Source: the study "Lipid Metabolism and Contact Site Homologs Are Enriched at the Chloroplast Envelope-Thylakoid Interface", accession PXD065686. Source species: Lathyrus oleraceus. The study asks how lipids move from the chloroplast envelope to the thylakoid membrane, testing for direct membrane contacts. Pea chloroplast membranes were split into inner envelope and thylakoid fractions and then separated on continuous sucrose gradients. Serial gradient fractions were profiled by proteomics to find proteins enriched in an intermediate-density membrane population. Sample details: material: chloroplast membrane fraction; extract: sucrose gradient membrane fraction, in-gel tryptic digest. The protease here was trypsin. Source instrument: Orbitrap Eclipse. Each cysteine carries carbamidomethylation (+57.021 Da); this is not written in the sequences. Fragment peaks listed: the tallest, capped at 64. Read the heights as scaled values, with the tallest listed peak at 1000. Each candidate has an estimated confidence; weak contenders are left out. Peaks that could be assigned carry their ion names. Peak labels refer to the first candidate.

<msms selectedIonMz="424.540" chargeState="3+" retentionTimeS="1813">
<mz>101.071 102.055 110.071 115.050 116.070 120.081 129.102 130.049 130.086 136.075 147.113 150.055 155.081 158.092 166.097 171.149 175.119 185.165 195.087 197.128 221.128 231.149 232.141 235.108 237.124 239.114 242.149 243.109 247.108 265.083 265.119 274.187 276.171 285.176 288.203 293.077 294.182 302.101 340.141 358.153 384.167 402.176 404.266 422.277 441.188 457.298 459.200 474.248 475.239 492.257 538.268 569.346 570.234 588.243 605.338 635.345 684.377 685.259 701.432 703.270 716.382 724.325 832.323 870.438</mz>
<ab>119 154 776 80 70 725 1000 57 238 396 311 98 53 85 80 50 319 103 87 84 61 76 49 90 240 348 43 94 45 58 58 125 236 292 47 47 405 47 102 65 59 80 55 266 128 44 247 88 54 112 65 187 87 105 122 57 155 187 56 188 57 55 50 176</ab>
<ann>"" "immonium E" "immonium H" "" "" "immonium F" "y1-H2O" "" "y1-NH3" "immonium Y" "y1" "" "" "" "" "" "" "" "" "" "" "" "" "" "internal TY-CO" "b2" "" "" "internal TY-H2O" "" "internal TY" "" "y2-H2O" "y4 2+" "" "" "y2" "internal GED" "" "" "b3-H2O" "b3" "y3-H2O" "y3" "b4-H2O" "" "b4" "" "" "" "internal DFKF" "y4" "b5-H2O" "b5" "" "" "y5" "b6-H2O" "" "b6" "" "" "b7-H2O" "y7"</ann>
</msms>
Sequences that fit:
  HTYGEDFKFK - 99%
Mods: none; Formula: C60H82N14O17; Explained intensity: 72%; Bonds covered: 8 of 9; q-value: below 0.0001; Protein's organism: Pisum sativum